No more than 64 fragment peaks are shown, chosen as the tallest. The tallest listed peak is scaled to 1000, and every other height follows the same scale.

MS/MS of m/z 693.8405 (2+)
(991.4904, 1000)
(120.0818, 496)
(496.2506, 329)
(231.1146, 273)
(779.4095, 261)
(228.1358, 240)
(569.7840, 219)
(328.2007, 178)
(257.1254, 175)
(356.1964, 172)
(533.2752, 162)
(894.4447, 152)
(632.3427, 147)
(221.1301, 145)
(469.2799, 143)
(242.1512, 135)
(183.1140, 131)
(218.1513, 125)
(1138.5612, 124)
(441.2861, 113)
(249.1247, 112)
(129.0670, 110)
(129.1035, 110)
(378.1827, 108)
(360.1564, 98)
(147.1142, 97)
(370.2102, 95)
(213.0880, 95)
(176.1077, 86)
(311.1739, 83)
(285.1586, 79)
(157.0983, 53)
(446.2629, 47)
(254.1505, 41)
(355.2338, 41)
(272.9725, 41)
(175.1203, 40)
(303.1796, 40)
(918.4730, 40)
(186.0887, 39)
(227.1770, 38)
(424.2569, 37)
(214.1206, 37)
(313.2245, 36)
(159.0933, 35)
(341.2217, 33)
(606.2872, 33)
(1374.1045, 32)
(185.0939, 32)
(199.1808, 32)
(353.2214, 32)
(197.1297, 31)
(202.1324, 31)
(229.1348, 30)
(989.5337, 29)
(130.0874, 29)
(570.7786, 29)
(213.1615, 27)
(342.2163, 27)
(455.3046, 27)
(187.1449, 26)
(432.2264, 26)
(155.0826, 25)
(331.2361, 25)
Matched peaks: 175.12 y1 +R; 303.18 y3 +GA; 432.23 y4 +E; 533.28 y5 +T; 632.34 y6 +V; 779.41 y7 +F; 894.44 y8 +D; 991.49 y9 +P; 496.25 y9++; 1138.56 y10 +F; 569.78 y10++; 249.12 b2 +FT; 229.13 y2-NH3; 231.11 b2-H2O; 378.18 b3-H2O; 221.13 a2; 129.07 GA internal; 185.09 PD-CO internal; 213.09 PD internal; 360.16 FPD internal; 120.08 immonium F
Peptide: FTFPDFVTEGAR
Confidence: 99%
Competing matches: none in contention
PTMs: none; Formula: C65H91N15O19; Bonds covered: 9 of 11; Source protein: Aurora kinase A (AURKA, O14965); Taxon: Homo sapiens; Precursor neutral mass: 1385.666 Da

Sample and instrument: This one is from Homo sapiens. Acquired with HCD fragmentation.